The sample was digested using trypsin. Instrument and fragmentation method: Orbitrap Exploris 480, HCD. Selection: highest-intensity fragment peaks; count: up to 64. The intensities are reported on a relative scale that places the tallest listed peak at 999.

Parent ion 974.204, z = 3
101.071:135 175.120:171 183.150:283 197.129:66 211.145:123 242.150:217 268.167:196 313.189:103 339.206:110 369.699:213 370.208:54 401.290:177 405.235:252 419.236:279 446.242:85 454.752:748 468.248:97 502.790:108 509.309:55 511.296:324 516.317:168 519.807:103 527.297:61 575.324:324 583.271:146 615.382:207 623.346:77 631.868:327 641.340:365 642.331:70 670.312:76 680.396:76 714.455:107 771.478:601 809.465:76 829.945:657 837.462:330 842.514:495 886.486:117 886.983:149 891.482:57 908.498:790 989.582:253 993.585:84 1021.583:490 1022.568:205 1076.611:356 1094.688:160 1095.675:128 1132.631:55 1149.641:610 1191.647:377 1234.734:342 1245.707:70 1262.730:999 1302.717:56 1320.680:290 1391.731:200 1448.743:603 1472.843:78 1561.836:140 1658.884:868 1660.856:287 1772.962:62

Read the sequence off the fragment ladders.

Precursor m/z 974.204 at 3+ works out to 2919.590 Da neutral mass.

Series: y; read from: C-terminus; start: water plus a proton (19.018):
y1 175.120: +156.102 = R
y3 401.290: +226.170 = a gap consistent with L/I + L/I
y4 516.317: +115.027 = D
y5 615.382: +99.065 = V
y6 714.455: +99.073 = V
y7 771.478: +57.023 = G
y8 842.514: +71.036 = A
y9 989.582: +147.068 = F
y10 1076.611: +87.029 = S
y11 1191.647: +115.036 = D
y12 1320.680: +129.033 = E
y13 1391.731: +71.051 = A
y14 1448.743: +57.012 = G
y15 1561.836: +113.093 = L/I
y16 1658.884: +97.048 = P
From the final y ion to the whole peptide (MH+): 1261.71 = unidentified residues

b-ion series, N-terminus onward, starting at 1.007 (a proton):
b? 527.297: +526.290 = unidentified residues
b? 641.340: +114.043 = N
b? 837.462: +196.122 = a gap (could be P + V, in either order)
b? 908.498: +71.036 = A
b? 1021.583: +113.085 = L/I
b? 1149.641: +128.058 = Q
b? 1262.730: +113.089 = L/I

Putting the steps together: {526.290}N{196.122}ALQLPLGAEDSFAGVVD{226.170}R. This is not a full sequence. I and L are not distinguished.

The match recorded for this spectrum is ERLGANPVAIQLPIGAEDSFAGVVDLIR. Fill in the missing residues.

526.290 Da is ERLGA, whose residues add up to 526.286.
196.122 Da is PV, whose residues add up to 196.121.
226.170 Da is LI, whose residues add up to 226.168.
Total: 2919.582 Da calculated, 2919.590 Da from the precursor.

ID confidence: fairly confident, 95%
Peak identities:
* 1262.730 = b12
* 1658.884 = y16
* 908.498 = b9
* 454.752 = b9^2
* 829.945 = y16^2
* 1149.641 = b11
* 1448.743 = y14
* 771.478 = y7
* 842.514 = y8
* 1021.583 = b10
* 1191.647 = y11
* 641.340 = b6
* 1076.611 = y10
* 1234.734 = a12
* 837.462 = b8
* 631.868 = b12^2
* 575.324 = b11^2
* 511.296 = b10^2
* 1320.680 = y12
* 183.150 = LP-CO internal
* 419.236 = b8^2
* 989.582 = y9
* 242.150 = IQ internal
* 369.699 = b7^2
* 615.382 = y5
* 1391.731 = y13
* 268.167 = PVA internal
* 401.290 = y3
* 175.120 = y1
* 516.317 = y4
* 886.983 = y17^2 isotope
* 583.271 = PIGAED internal
* 1561.836 = y15
* 101.071 = immonium Q
* 211.145 = LP internal
* 886.486 = y17^2
* 339.206 = QLP internal
* 714.455 = y6
* 313.189 = AIQ internal
* 468.248 = PIGAE internal
* 446.242 = b9-NH3^2
* 993.585 = a10
* 623.346 = b12-NH3^2
* 809.465 = a8
* 680.396 = b13^2
* 1245.707 = b12-NH3
* 197.129 = PV internal
* 527.297 = b5
* 891.482 = b9-NH3
* 509.309 = PVAIQ internal